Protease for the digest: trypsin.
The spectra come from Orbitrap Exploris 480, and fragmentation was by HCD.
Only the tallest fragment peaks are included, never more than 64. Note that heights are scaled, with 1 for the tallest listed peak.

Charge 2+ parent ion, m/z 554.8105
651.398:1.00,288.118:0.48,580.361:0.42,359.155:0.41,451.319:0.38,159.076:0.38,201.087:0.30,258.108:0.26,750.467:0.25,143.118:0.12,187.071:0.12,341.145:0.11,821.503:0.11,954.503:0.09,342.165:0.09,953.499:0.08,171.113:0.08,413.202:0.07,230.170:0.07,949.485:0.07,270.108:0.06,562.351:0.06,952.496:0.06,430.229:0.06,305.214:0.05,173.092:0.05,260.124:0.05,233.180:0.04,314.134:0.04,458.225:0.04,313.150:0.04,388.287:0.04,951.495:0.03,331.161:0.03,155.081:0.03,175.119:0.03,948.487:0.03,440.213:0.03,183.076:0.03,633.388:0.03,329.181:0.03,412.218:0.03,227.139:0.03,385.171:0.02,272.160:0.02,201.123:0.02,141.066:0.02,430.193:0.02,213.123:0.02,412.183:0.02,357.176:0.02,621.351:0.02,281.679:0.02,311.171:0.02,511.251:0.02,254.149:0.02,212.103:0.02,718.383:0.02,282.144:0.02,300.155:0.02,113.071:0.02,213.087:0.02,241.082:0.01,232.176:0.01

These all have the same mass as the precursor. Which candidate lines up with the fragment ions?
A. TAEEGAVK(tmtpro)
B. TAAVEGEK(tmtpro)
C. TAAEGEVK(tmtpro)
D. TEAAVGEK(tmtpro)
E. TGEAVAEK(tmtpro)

E. Series b and y, matched ions: 2 for A, 3 for B, 3 for C, 2 for D and 9 for E.

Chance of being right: 99%
Assigned peaks:
141.066  b2-H2O
143.118  internal AV-CO
159.076  b2
171.113  internal AV
173.092  internal EA-CO
183.076  internal EA-H2O
187.071  internal GE
201.087  internal EA
258.108  internal GEA
260.124  a3
270.108  b3-H2O
282.144  internal EAV-H2O
288.118  b3
300.155  internal EAV
305.214  whole tag
331.161  a4
341.145  b4-H2O
357.176  internal GEAV
359.155  b4
430.229  a5
440.213  b5-H2O
451.319  y1
458.225  b5
511.251  b6-H2O
562.351  y2-H2O
580.361  y2
633.388  y3-H2O
651.398  y3
750.467  y4
821.503  y5